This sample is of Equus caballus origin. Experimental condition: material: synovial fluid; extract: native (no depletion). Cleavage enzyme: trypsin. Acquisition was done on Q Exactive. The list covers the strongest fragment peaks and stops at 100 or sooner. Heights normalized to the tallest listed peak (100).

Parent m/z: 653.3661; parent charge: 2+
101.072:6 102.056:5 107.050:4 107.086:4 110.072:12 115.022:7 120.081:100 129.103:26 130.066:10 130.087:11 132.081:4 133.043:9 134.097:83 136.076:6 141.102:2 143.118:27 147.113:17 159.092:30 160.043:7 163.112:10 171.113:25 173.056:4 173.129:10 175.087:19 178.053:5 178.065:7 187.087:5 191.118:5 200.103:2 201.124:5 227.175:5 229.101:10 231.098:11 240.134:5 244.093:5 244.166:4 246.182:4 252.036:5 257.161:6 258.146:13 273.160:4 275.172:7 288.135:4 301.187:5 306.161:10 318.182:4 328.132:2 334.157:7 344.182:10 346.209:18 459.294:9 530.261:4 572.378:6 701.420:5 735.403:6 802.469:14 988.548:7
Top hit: VAFWTELLAQK
How sure: very strong
Not ruled out: -
Mods: none
Formula: C63H96N14O16
Mass error: +3.7 ppm
Cleavages seen: 9 of 10
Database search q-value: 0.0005
Protein match: Carboxylic ester hydrolase (LOC100050685, A0A9L0SFT5)
Residues: 530-540
Observed mass: 1304.718 Da
Termini: one end was not made by the enzyme
Order not fixed by the main ion series: V1-A2
Peak labels: 147.113: y1; 275.172: y2; 346.209: y3; 459.294: y4; 572.378: y5; 701.420: y6; 802.469: y7; 988.548: y8; 171.113: b2; 318.182: b3; 129.103: y1-H2O; 130.087: y1-NH3; 257.161: y2-H2O; 258.146: y2-NH3; 143.118: a2; 200.103: internal AQ; 227.175: internal LL; 231.098: internal TE; 288.135: internal WT; 306.161: internal FW-CO; 334.157: internal FW; 344.182: internal TEL; 530.261: internal WTEL; 101.072: imm(Q); 102.056: imm(E); 120.081: imm(F); 159.092: imm(W)